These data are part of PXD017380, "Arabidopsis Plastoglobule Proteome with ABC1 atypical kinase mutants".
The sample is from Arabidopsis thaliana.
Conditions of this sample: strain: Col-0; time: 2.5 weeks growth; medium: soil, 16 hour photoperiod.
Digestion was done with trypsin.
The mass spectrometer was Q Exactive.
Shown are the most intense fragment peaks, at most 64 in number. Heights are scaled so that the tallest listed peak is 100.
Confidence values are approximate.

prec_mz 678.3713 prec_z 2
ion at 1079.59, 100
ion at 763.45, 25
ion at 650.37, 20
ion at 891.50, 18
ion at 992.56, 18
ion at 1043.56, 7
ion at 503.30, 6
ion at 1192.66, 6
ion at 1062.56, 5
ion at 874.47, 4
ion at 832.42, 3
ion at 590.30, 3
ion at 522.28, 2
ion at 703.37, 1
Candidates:
* YLSTQLFQSIR, 99%
Molecular formula: C62H98N16O18; Monoisotopic mass: 1354.7245 Da; Precursor mass error: +2.6 ppm; Explained intensity: 92%; Cleavages seen: 7 of 10; Source protein: Cysteine synthase, chloroplastic/chromoplastic (OASB, P47999)
What each peak is:
ion at 1079.59, 100 "y9"
ion at 763.45, 25 "y6"
ion at 650.37, 20 "y5"
ion at 891.50, 18 "y7"
ion at 992.56, 18 "y8"
ion at 1043.56, 7 "unknown"
ion at 503.30, 6 "y4"
ion at 1192.66, 6 "y10"
ion at 1062.56, 5 "y9-NH3"
ion at 874.47, 4 "y7-NH3"
ion at 832.42, 3 "unknown"
ion at 590.30, 3 "unknown"
ion at 522.28, 2 "unknown"
ion at 703.37, 1 "unknown"